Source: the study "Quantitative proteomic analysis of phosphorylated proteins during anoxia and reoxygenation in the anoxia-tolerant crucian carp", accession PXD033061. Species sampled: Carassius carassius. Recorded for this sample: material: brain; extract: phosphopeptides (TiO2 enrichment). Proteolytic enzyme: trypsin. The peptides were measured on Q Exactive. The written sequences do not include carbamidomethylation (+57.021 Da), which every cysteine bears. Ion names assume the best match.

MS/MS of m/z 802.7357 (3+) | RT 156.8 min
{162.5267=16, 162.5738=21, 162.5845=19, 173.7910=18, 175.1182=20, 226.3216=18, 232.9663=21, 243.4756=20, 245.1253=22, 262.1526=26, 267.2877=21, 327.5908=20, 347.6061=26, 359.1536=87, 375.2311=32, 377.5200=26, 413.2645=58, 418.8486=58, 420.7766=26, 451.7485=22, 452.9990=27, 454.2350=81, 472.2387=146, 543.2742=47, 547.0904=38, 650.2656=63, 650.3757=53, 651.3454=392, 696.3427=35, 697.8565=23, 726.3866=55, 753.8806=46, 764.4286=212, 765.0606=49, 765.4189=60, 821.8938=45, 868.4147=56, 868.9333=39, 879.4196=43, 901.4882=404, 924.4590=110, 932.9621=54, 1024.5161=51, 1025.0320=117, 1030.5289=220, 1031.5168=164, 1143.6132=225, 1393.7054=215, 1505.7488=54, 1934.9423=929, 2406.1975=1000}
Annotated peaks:
175.1182,y1 +R
262.1526,y2 +S
375.2311,y3 +I
651.3454,y5 +FE
764.4286,y6 +I
901.4882,y7 +H
1030.5289,y8 +E
1143.6132,y9 +I
1393.7054,y11 +SY
1934.9423,y16
1024.5161,y17(2+) +L
359.1536,b3 +N[+0.9840]DK
472.2387,b4 +L
543.2742,b5 +A
821.8938,b14(2+)
245.1253,y2-NH3
454.2350,b4-H2O
2406.1975,precursor
Rank 1: N[+0.9840]DKLAQDNLSYIEHIFEISR [fairly confident]
Elemental formula: C106H164N28O36; Precursor mass error: -0.4 ppm; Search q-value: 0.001; Measured neutral mass: 2405.185 Da; Order not shown by the fragments: N1-K3, Q6-L9, S10-Y11, F16-E17